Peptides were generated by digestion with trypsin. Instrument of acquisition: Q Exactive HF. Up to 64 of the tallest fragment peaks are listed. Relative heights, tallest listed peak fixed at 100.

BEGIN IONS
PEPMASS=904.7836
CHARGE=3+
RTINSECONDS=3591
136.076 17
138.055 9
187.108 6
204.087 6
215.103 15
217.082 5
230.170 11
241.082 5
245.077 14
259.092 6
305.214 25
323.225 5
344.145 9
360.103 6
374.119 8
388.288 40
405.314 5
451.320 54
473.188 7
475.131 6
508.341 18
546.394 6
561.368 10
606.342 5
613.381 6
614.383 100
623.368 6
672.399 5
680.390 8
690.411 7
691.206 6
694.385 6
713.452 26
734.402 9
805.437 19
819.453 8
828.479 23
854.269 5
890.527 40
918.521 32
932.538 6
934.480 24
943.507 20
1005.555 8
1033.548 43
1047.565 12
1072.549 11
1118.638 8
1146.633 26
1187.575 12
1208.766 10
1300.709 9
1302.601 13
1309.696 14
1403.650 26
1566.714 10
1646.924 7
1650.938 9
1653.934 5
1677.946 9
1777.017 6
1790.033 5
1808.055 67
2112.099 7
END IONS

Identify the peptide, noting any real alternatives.
VDEEQK[TMTpro]LYTDDEDDVYK[TMTpro] - 0.99

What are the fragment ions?
136.08 [Imm-Y] | 187.11 [a2+] | 215.10 [b2+] | 217.08 [internal-TD] | 241.08 [internal-EE-H2O] | 245.08 [internal-DE] | 259.09 [internal-EE] | 305.21 [cleaved tag] | 344.15 [b3+] | 360.10 [internal-DDE] | 374.12 [internal-DEE] | 451.32 [y1+] | 473.19 [b4+] | 475.13 [internal-DDED] | 546.39 [internal-K[TMTpro]L] | 561.37 [internal-QK[TMTpro]] | 614.38 [y2+] | 672.40 [internal-EQK[TMTpro]-H2O] | 690.41 [internal-EQK[TMTpro]] | 713.45 [y3+] | 819.45 [internal-EEQK[TMTpro]] | 828.48 [y4+] | 943.51 [y5+] | 1005.56 [a6+] | 1033.55 [b6+] | 1072.55 [y6+] | 1118.64 [a7+] | 1146.63 [b7+] | 1187.58 [y7+] | 1302.60 [y8+] | 1309.70 [b8+] | 1403.65 [y9+] | 1566.71 [y10+] | 2112.10 [y12+]

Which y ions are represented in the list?
y1, y2, y3, y4, y5, y6, y7, y8, y9, y10 and y12.

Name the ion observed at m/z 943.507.
mz=943.507; ion=y5+; description=the last 5 residues (DDVYK), charge 1+